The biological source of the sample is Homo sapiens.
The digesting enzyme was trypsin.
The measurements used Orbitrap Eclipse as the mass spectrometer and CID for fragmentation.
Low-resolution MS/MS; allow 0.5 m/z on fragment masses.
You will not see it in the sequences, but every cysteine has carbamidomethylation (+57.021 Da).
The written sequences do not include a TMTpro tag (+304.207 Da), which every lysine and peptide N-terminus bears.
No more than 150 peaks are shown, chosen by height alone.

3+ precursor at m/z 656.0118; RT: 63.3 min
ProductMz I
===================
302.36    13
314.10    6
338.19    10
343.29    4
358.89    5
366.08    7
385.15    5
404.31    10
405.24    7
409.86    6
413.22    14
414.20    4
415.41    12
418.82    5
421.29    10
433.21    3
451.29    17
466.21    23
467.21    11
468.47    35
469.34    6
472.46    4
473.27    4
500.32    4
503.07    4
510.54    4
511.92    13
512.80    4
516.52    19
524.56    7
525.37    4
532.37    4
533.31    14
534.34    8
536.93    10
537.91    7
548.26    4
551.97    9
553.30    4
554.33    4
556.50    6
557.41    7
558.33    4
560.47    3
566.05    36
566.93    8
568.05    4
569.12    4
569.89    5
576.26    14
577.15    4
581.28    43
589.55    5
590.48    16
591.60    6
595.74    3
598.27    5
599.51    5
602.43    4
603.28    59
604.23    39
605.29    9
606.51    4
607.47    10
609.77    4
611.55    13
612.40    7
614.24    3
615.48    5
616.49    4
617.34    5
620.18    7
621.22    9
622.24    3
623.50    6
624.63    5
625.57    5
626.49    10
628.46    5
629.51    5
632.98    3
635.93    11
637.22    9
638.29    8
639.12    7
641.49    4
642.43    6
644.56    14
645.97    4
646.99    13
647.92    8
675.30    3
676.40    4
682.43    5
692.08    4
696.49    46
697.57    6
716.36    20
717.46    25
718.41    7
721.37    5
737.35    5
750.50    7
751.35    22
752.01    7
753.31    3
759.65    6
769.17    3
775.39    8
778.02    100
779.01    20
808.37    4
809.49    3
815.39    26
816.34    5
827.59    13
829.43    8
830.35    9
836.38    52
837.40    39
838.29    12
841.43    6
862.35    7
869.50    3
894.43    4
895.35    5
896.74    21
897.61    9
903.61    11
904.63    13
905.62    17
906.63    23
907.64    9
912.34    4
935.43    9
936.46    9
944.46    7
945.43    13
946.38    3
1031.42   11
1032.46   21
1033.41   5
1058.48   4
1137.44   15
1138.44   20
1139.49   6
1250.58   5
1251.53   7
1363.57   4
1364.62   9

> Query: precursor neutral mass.
Neutral mass = 3 × (m/z − 1.00728) = 1965.014 Da.

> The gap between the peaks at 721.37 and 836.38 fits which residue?
The gap comes to 115.01. The residue that fits is aspartate (D), residue mass 115.03.

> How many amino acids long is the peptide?
Its length is 14 residues.

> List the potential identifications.
  VESTDVSDLLHQYR - 99%

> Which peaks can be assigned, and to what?
ion	m/z
y4	603.28
b5	836.38
y9^2	566.05
b6^2	468.47
b12^2	815.39
y12^2	717.46
y3	466.21
b11^2	751.35
b13^2	896.74
y5	716.36
y8^2	516.52
b8	1137.44
b2	533.31
y4^2	302.36
b7^2	511.92
y6^2	415.41
y8	1031.42
y2	338.19
b1	404.31
b6	935.43
y6	829.43
y7	944.46
b4	721.37
b9	1250.58

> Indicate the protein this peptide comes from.
Proteasome subunit beta type-8 (PSMB8, P28062), residues 259 to 272.